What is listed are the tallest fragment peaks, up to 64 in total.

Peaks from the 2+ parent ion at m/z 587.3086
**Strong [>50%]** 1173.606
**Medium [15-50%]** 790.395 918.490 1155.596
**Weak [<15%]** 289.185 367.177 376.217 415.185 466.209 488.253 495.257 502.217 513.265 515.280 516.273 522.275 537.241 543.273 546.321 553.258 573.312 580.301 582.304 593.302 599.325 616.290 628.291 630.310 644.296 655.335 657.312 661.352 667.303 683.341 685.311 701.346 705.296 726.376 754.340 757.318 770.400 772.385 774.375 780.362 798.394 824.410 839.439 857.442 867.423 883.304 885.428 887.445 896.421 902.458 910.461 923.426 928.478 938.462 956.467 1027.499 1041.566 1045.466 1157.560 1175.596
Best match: [Formyl]-NLKEDGISAAK
Probability: 0.85
Formula: C49H84N14O19
Monoisotopic mass: 1172.6037 Da
Mass error: -0.9 ppm
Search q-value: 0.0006
Protein: Guanine nucleotide-binding protein G(o) subunit alpha (Gnao1, P18872)
Protein positions: 22-32
Species: Mus musculus
Stretches of unproven order: N1-L2
Labelled peaks: 1173.606 p; 790.395 y8; 918.490 y9; 661.352 y7; 772.385 y8-H2O; 546.321 y6; 867.423 b8-H2O; 685.311 b6; 628.291 b5; 376.217 y4; 513.265 b4; 798.394 b7; 938.462 b9-H2O; 770.400 a7; 885.428 b8; 667.303 b6-H2O; 495.257 b4-H2O; 1027.499 b10; 956.467 b9; 289.185 y3

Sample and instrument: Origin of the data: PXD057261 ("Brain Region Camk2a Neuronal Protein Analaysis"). The analysed material came from Mus musculus. The sample: extract: BONCAT-labelled protein enrichment (DBCO beads). The digesting enzyme was trypsin. Spectra from timsTOF Pro.